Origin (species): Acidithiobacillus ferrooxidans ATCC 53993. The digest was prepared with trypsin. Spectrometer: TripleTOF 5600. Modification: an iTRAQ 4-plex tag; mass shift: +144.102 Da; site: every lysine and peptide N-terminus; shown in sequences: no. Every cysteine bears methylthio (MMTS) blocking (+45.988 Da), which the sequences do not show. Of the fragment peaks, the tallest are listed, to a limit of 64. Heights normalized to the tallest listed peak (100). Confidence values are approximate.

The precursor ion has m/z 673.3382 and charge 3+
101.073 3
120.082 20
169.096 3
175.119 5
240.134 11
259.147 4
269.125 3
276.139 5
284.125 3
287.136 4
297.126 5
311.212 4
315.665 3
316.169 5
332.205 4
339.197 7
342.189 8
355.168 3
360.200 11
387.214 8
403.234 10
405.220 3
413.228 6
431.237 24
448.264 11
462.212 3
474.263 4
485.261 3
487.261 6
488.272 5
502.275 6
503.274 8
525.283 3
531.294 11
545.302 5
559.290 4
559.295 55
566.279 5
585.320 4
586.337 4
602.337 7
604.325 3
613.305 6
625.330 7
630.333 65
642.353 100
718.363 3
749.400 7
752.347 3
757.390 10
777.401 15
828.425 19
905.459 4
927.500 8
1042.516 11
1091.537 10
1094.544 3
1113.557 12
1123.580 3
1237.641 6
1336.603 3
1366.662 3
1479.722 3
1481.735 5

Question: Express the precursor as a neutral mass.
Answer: Take the m/z, subtract 1.00728, multiply what remains by 3, and you get 2016.993 Da.

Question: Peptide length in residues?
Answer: 19 residues in total.

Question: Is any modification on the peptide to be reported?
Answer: No modification to report.

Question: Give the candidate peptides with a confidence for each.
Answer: GGTAQAFQADVADPAAVER (near certain)

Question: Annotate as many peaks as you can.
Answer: y1+ (175.119) | y3+ (403.234) | y4+ (474.263) | y5+ (545.302) | y6+ (642.353) | y7+ (757.390) | y8+ (828.425) | y9+ (927.500) | y10+ (1042.516) | y11+ (1113.557) | b2+ (259.147) | b3+ (360.200) | b4+ (431.237) | b5+ (559.295) | b6+ (630.333) | b7+ (777.401) | b8+ (905.459) | b10+ (1091.537) | y2-NH3+ (287.136) | y6-NH3+ (625.330) | b3-H2O+ (342.189) | b4-H2O+ (413.228) | b6-NH3+ (613.305) | a3+ (332.205) | a6+ (602.337) | int PA (169.096) | int PAA (240.134) | int ADP (284.125) | immonium F (120.082)

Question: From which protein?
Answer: SDR family NAD(P)-dependent oxidoreductase (DN052_14700, A0A2W1KBA0), residues 57 to 75.

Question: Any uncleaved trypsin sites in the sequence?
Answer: Count: 0.